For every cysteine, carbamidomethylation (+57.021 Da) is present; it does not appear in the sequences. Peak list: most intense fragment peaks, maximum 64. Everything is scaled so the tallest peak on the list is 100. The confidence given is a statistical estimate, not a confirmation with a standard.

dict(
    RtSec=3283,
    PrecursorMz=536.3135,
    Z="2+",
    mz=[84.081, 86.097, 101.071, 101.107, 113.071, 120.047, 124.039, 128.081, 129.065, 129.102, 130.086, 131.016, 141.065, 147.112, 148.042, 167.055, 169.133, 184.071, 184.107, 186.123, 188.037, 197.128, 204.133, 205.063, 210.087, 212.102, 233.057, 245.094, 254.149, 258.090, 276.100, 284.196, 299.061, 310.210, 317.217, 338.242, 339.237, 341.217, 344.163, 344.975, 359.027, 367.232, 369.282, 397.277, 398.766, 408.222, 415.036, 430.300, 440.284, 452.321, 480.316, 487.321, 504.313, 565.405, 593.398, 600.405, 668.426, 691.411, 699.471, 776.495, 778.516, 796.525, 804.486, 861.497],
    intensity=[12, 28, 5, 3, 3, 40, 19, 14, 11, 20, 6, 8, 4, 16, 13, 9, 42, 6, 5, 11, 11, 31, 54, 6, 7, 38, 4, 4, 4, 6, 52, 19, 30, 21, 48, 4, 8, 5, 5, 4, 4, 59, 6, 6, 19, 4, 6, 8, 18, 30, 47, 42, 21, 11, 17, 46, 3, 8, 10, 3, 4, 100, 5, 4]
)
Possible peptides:
1. AGM[Oxidation]PVLGILGK, very strong, 99%
Modified residues: oxidation on M3
Molecular formula: C48H86N12O13S
Calculated mass: 1070.6158 Da
Error: -3.1 ppm
Bonds covered: 9 of 10
Neutral mass: 1070.612 Da
Peak annotations:
- 84.08: immonium K-17
- 86.10: immonium L/I
- 101.07: a2
- 101.11: immonium K
- 129.07: b2
- 129.10: y1-18
- 130.09: y1-17
- 147.11: y1
- 169.13: int. PV-28
- 186.12: y2-18
- 197.13: int. PV
- 204.13: y2
- 205.06: int. GM[Oxidation]
- 212.10: b3-64
- 245.09: int. M[Oxidation]P
- 258.09: b3-18
- 276.10: b3
- 284.20: int. LGI
- 310.21: int. PVL
- 317.22: y3
- 341.22: int. GILG
- 344.16: int. M[Oxidation]PV
- 367.23: int. PVLG
- 397.28: int. LGIL
- 398.77: y8^2+
- 408.22: b5-64
- 430.30: y4
- 480.32: int. PVLGI
- 487.32: y5
- 504.31: p-64^2+
- 593.40: int. PVLGIL
- 600.41: y6
- 691.41: b8-64
- 699.47: y7
- 796.53: y8

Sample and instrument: Origin (species): Nitrospira moscoviensis. The sample: run type: fraction series; strain: M-1; genome: NZ_CP011801.1; material: cells; medium: NOB mineral salts medium with nitrite; setting: membrane bioreactor, steady state; extract: soluble protein fraction, high pH reversed-phase fractionated; fraction: high pH fraction 7. Protease used: trypsin. Acquisition instrument: Q Exactive.